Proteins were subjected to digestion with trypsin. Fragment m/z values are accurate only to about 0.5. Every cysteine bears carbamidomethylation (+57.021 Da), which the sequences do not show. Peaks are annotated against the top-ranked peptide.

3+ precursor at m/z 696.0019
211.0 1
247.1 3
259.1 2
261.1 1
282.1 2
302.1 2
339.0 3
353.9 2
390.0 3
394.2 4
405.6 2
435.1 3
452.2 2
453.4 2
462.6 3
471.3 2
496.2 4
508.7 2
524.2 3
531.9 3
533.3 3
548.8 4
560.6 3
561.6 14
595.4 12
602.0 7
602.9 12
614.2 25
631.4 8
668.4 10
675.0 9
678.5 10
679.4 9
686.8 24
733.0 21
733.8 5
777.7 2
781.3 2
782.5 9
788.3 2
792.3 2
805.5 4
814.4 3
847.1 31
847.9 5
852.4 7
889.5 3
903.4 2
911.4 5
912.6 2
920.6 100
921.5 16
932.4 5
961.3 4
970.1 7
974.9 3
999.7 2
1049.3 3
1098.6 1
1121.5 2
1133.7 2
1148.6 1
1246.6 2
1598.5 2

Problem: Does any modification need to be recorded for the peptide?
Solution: Yes. To report: oxidation on M3.

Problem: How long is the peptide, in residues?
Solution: 19 residues.

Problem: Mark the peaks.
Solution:
ion	m/z
y6	533.3
y11	1121.5
y11^2	561.6
y13^2	668.4
y14^2	733.0
y15^2	782.5
y16^2	847.1
y17^2	920.6
y17^3	614.2
y18^2	970.1
b2	247.1
b3	394.2
b13^2	777.7

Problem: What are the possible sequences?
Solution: FVM[Oxidation]EVEVDGQKFQGAGSNK [secure]

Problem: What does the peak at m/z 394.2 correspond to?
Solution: The peak at m/z 394.2 comes from b3, that is, the first 3 residues (FVM), charge 1+.